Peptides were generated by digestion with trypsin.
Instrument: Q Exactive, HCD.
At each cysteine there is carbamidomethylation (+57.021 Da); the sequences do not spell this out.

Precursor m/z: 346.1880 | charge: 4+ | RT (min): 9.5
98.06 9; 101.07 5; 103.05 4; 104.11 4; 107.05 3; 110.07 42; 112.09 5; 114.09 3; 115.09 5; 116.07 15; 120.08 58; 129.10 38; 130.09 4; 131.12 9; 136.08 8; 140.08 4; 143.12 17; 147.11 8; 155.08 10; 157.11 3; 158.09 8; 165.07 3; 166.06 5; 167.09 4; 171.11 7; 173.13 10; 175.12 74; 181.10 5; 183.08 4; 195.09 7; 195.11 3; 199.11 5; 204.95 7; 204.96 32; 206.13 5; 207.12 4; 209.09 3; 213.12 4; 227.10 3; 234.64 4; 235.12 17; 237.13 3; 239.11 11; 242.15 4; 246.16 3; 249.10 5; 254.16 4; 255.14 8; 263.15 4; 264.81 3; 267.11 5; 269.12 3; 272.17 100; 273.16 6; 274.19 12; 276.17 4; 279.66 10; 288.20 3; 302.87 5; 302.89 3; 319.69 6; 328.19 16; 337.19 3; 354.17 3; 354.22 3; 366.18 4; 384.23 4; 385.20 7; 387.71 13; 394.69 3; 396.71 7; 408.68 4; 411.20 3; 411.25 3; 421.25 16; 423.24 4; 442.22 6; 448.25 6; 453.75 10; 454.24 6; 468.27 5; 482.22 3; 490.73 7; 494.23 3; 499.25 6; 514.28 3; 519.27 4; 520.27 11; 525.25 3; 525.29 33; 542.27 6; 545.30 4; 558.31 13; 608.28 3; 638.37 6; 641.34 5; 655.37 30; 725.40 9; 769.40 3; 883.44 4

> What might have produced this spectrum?
FKEHVQNNLPR, 99%

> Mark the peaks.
[(101.07, "imm Q"), (110.07, "imm H"), (112.09, "imm R-NH3"), (120.08, "imm F"), (157.11, "y1-H2O"), (158.09, "y1-NH3"), (175.12, "y1"), (254.16, "y2-H2O"), (255.14, "y2-NH3"), (272.17, "y2"), (276.17, "b2"), (366.18, "int EHV"), (385.20, "b6++"), (442.22, "b7++"), (490.73, "b8-NH3++"), (494.23, "int EHVQ"), (499.25, "b8++"), (514.28, "a4"), (525.25, "b4-NH3"), (542.27, "b4"), (641.34, "b5"), (769.40, "b6"), (883.44, "b7")]

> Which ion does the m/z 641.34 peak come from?
That's b5 at m/z 641.34, in other words the first 5 residues (FKEHV), charge 1+.

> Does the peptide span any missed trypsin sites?
Missed cleavages: 1; C-terminal to K2.

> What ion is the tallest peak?
m/z 272.17 represents y2, namely the last 2 residues (PR), charge 1+.